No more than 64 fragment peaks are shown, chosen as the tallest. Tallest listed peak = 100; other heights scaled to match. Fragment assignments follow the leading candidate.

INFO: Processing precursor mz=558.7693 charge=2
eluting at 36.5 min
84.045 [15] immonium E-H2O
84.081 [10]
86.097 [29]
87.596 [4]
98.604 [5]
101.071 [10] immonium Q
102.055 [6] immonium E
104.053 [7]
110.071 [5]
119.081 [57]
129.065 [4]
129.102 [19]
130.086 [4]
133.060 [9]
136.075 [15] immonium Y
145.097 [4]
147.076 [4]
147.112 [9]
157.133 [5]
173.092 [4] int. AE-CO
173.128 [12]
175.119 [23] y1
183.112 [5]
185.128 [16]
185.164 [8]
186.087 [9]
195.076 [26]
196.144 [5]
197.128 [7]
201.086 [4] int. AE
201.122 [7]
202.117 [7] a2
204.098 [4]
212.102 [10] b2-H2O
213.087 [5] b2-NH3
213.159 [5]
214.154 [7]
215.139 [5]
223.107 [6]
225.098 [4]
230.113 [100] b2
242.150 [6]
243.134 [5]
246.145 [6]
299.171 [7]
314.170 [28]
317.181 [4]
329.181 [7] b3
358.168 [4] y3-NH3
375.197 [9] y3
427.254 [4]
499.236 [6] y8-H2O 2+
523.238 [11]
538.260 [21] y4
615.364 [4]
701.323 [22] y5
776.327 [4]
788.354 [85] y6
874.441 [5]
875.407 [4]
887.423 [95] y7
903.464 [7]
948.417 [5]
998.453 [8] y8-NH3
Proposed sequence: TQVSYYAER, 99%
Error: -0.6 ppm
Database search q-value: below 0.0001
From protein: Inositol polyphosphate-4-phosphatase type I A (Inpp4a, Q9EPW0)
Position in protein: 424-432

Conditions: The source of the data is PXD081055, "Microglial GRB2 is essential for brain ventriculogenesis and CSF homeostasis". The sample analysed here came from Mus musculus. Experimental condition: material: whole brain; genotype: wild type (Grb2 fl/fl control). Protease for the digest: trypsin. Instrument: Q Exactive Plus, HCD.